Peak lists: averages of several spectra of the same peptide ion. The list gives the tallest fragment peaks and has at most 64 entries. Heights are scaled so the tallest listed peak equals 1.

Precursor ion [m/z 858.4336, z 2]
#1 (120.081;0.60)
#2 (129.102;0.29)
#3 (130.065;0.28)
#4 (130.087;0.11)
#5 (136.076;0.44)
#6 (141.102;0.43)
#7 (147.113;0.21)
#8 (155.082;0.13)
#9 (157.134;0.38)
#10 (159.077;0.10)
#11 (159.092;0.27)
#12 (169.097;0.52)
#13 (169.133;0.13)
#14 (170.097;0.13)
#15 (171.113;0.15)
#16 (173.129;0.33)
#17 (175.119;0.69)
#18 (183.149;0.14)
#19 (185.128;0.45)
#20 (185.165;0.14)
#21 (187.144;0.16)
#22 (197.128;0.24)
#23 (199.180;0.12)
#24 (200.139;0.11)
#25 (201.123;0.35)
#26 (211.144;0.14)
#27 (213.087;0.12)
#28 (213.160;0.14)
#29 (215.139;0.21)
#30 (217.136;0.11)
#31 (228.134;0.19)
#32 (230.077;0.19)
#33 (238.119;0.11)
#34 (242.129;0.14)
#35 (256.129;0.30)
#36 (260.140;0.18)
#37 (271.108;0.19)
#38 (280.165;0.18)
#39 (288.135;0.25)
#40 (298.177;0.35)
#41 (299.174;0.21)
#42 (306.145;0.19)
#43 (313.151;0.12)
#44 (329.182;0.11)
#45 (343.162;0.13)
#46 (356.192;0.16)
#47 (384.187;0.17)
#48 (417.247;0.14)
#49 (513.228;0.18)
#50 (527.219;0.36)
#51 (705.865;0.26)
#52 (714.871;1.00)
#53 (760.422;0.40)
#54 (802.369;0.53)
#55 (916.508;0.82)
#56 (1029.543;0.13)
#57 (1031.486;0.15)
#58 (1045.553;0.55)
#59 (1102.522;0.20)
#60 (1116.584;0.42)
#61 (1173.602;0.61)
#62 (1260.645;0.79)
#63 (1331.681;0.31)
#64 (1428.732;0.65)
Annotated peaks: [(175.12, "y1"), (417.25, "y3"), (760.42, "y6"), (916.51, "y8"), (1045.55, "y9"), (1116.58, "y10"), (1173.60, "y11"), (1260.65, "y12"), (1331.68, "y13"), (1428.73, "y14"), (714.87, "y14^2+"), (288.14, "b2"), (705.87, "y14-18^2+"), (260.14, "a2"), (141.10, "PA-28 internal"), (159.08, "AS internal"), (169.10, "PA internal"), (187.14, "TL-28 internal"), (197.13, "TL-18 internal"), (215.14, "TL internal"), (238.12, "PAS-18 internal"), (256.13, "PAS internal"), (313.15, "PASG internal"), (384.19, "PASGA internal"), (513.23, "PASGAE internal"), (159.09, "immonium W"), (170.10, "PA internal 13C")]
Assignment: WTPASGAEGVETLLER
Confidence in the match: very high, 99%
Alternatives: none in contention
Monoisotopic mass: 1714.8526 Da | Share of listed intensity explained: 55%

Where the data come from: Organism(s): Escherichia coli. For these spectra the fragmentation method was HCD.